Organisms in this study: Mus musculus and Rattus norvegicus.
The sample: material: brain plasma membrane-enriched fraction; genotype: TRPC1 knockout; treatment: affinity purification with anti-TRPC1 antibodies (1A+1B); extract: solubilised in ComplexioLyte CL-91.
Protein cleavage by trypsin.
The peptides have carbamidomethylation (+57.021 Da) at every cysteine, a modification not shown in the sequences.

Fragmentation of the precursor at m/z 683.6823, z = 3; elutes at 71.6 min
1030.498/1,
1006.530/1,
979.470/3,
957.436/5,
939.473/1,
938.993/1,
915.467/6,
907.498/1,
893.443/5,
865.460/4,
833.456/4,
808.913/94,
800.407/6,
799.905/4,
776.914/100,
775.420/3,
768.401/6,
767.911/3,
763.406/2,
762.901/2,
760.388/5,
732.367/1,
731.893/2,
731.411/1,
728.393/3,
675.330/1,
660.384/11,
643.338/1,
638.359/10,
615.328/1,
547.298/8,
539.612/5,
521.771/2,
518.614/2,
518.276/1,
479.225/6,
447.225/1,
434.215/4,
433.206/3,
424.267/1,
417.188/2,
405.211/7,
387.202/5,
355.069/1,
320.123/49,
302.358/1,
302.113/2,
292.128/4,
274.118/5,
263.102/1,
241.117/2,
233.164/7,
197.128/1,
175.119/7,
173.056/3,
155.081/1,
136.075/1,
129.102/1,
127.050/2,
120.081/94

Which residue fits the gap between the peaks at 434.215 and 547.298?
A residue mass of 113.084, that of leucine or isoleucine (L/I), matches the observed gap of 113.083.

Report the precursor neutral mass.
2048.025 Da, i.e. (m/z − 1.00728) × 3.

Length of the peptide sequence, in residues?
18 amino acid residues.

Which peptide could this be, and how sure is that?
GDFIPGLRVDGM[+15.9949]DILCVR (prob. 0.99)

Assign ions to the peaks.
120.081 Imm-F, 155.081 internal-PG, 173.056 b2, 175.119 y1, 263.102 internal-DF, 274.118 internal-LC, 292.128 a3, 302.113 b3-18, 320.123 b3, 387.202 internal-ILC, 405.211 a4, 417.188 y3-17, 424.267 internal-PGLR, 433.206 b4, 434.215 y3, 547.298 y4, 638.359 internal-PGLRVD, 643.338 y11-64(2+), 660.384 y5, 675.330 y11(2+), 728.393 y13-64(2+), 760.388 y13(2+), 775.420 y6, 776.914 y14-64(2+), 799.905 b15-17(2+), 800.407 y14-17(2+), 808.913 y14(2+), 833.456 y15-64(2+), 865.460 y15(2+), 915.467 y8-64, 938.993 y16(2+), 979.470 y8, 1030.498 y9-64